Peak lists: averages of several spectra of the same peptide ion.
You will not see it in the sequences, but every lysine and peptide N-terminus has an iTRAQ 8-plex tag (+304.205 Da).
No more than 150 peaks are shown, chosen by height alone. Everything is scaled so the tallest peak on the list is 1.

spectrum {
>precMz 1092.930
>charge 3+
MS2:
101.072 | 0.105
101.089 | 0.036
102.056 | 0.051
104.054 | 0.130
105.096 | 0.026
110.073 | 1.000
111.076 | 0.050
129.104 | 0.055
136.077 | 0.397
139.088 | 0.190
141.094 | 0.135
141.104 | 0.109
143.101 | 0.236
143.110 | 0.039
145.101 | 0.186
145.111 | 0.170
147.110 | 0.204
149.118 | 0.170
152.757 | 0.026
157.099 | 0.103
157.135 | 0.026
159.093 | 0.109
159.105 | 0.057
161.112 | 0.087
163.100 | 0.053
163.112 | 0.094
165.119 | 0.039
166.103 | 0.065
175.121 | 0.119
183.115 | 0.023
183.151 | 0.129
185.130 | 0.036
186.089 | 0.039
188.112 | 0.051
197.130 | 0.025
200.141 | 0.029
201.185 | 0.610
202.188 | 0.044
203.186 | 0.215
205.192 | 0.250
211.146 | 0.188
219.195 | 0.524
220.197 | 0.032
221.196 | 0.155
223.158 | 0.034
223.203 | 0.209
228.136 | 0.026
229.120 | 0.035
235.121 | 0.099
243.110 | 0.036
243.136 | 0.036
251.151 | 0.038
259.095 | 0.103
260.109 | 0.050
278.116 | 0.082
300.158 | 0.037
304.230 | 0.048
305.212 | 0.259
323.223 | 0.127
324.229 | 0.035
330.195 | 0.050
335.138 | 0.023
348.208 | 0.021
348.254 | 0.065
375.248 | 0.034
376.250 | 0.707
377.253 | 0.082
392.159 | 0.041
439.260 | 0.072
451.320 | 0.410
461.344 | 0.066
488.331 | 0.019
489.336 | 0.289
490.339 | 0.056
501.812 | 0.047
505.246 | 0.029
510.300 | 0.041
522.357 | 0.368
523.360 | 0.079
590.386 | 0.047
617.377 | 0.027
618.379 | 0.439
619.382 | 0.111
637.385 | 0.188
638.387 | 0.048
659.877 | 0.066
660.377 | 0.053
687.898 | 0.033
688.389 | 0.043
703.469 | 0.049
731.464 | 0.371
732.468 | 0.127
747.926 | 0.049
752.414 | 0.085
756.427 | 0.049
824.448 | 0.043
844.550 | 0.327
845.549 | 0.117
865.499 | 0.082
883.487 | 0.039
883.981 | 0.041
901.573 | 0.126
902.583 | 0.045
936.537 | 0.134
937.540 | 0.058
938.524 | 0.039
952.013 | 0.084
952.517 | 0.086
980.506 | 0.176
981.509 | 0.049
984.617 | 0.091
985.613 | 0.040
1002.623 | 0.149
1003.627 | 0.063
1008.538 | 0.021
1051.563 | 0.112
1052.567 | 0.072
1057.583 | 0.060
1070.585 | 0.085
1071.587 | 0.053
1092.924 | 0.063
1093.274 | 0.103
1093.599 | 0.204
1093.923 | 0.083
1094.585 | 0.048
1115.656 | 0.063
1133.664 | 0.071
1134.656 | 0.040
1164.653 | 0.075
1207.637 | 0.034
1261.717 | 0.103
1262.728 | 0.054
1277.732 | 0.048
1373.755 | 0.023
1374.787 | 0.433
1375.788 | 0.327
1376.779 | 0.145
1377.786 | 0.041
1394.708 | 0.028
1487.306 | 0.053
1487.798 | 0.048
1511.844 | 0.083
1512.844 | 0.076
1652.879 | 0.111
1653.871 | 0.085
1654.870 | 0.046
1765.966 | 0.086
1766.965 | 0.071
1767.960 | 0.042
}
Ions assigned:
immonium Q 101.072
immonium E 102.056
immonium M 104.054
immonium H 110.073
immonium H M+1 111.076
immonium Y 136.077
internal AL-CO 157.135
internal PL-CO 183.151
internal AL 185.130
internal QG 186.089
internal NI-CO 200.141
internal PL 211.146
internal IH-CO 223.158
internal NI 228.136
internal ID 229.120
internal HP 235.121
internal QGG 243.110
internal IE 243.136
internal IH 251.151
internal MQ 260.109
internal YN 278.116
internal IDA 300.158
cleaved tag 305.212
internal PLI 324.229
internal GYN 335.138
internal IHP 348.208
a1 348.254
b1 376.250
b1 M+1 377.253
internal GGYN 392.159
internal PLID 439.260
y1 451.320
a2 461.344
b2 489.336
b2 M+1 490.339
internal PLIDA 510.300
y2 522.357
y2 M+1 523.360
a3 590.386
b3 618.379
y3-H2O 619.382
y3 637.385
y3 M+1 638.387
y10++ 687.898
y10++ M+1 688.389
a4 703.469
b4 731.464
b4 M+1 732.468
y4 752.414
y11++ 756.427
b5 844.550
b5 M+1 845.549
y5 865.499
b6 901.573
b6 M+1 902.583
y6 936.537
y6 M+1 937.540
b15++ 952.013
b15++ M+1 952.517
b7-H2O 984.617
b7-H2O M+1 985.613
b7 1002.623
b7 M+1 1003.627
y16++ 1008.538
y7 1051.563
y7 M+1 1052.567
p+++ 1092.924
p+++ M+1 1093.274
p+++ M+2 1093.599
p+++ M+3 1093.923
b8-H2O 1115.656
b8 1133.664
b8 M+1 1134.656
y8 1164.653
b9 1261.717
b9 M+1 1262.728
y9 1277.732
y10 1374.787
y10 M+1 1375.788
y10 M+2 1376.779
y10 M+3 1377.786
y11 1511.844
y11 M+1 1512.844
b13 1652.879
b13 M+1 1653.871
b13 M+2 1654.870
b14 1765.966
b14 M+1 1766.965
b14 M+2 1767.960
ID: AIELLGTMQGGYNIHPLIDALDDAK
Match confidence: confident
Modifications: only the fixed ones
Molecular formula: C132[13C]14H238N36[15N]2O44S
Monoisotopic mass: 3275.7685 Da
Explained intensity: 65%
Source protein: Aconitate hydratase B (acnB, P36683)
Location: 86-110
Protein's organism: Escherichia coli
Residues the ladder does not order: G10-N13

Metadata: Biological source: Escherichia coli. Frag. method: HCD.